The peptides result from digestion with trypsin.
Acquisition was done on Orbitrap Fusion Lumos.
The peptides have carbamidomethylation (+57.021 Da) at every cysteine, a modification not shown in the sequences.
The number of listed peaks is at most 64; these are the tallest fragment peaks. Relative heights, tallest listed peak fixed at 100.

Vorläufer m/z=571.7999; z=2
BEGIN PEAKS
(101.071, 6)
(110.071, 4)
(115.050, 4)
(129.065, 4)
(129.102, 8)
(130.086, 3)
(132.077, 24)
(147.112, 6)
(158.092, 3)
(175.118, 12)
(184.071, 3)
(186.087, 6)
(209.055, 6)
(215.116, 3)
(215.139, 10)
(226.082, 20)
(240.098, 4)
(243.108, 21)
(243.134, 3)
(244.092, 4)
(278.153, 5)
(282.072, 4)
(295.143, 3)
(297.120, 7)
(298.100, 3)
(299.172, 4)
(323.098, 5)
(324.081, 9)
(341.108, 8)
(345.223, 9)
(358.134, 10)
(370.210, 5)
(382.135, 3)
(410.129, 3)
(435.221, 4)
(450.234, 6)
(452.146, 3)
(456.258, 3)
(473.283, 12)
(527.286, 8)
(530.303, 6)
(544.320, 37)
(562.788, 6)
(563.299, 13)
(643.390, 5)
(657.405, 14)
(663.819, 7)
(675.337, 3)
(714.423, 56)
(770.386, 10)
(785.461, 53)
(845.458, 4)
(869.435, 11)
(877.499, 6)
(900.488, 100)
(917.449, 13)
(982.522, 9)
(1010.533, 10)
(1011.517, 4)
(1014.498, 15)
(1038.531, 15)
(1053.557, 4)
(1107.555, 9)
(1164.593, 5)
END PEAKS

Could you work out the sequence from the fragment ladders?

Precursor (2+) at m/z 571.7999: neutral mass 1141.585 Da.

y ions read from the C-terminal end; the starting point is water plus a proton (19.018):
y1 175.118: +156.100 = R
y3 345.223: +170.105 = possibly A + V, or G + L/I (order not shown)
y4 473.283: +128.060 = Q
y5 544.320: +71.037 = A
y6 657.405: +113.085 = L/I
y7 714.423: +57.018 = G
y8 785.461: +71.038 = A
y9 900.488: +115.027 = D
Delta (MH+ - last y): 242.10 = possibly N + Q (order not shown)

b ions: N-terminus first, starting mass one proton (1.007):
b2 243.108: +242.101 = possibly N + Q (order not shown)
b3 358.134: +115.026 = D

From these steps alone: <gap 242.101>DAGLAQ<gap 170.105>R. Leu and Ile weigh the same, so both are written L.

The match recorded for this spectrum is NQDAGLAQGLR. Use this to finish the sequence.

NQ accounts for the 242.101 gap (calc. 242.102).
GL accounts for the 170.105 gap (calc. 170.106).
Whole peptide: calculated 1141.584 Da, measured 1141.585.

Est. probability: 0.99
Peak annotations:
101.071 → imm Q
129.065 → int AG
158.092 → y(1)-NH3
175.118 → y(1)
186.087 → int QG
215.116 → a(2)
226.082 → b(2)-NH3
243.108 → b(2)
244.092 → int QD
299.172 → int QGL
341.108 → b(3)-NH3
345.223 → y(3)
358.134 → b(3)
370.210 → int GLAQ
456.258 → y(4)-NH3
473.283 → y(4)
527.286 → y(5)-NH3
544.320 → y(5)
562.788 → p-H2O^2+
657.405 → y(6)
714.423 → y(7)
785.461 → y(8)
900.488 → y(9)
1010.533 → y(10)-H2O
1011.517 → y(10)-NH3